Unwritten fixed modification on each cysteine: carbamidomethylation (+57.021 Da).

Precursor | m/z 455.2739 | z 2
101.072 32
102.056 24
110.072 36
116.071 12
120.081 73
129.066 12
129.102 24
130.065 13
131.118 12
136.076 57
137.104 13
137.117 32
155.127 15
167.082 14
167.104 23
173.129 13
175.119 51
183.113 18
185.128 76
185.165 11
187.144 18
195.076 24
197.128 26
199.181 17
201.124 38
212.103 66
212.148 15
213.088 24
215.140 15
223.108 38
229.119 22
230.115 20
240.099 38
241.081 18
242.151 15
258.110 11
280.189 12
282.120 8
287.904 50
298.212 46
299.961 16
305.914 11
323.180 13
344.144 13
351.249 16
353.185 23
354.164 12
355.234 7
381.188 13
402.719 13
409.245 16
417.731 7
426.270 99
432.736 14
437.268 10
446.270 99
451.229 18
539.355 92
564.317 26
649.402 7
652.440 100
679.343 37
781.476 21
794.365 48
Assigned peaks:
ion	m/z
a1	101.072
Imm-E	102.056
y1	185.128
a2	230.115
b2-H2O	240.099
b2-NH3	241.081
b2	258.110
y2	298.212
b3-H2O	353.185
b3-NH3	354.164
LLQ internal	355.234
y3-NH3	409.245
y3	426.270
parent-H2O++	446.270
y4	539.355
y5	652.440
y6	781.476
Peptide: QELLQLR[+10.0083] [99%]
Chemical formula: C33[13C]6H70N8[15N]4O12
Theoretical neutral mass: 908.5319 Da
Backbone bonds with an ion: 6 of 6
Measured neutral mass: 908.533 Da
Stretches of unproven order: none

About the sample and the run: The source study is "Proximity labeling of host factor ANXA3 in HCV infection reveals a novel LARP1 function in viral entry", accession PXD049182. Experimental condition: organism: Homo sapiens; hepatitis C virus; strain: Huh7.5; material: cell lysate streptavidin pull-down; extract: biotinylated proteins, streptavidin enrichment, in-gel trypsin digest. Digestion enzyme: trypsin. Acquisition details: instrument Q Exactive, fragmentation HCD.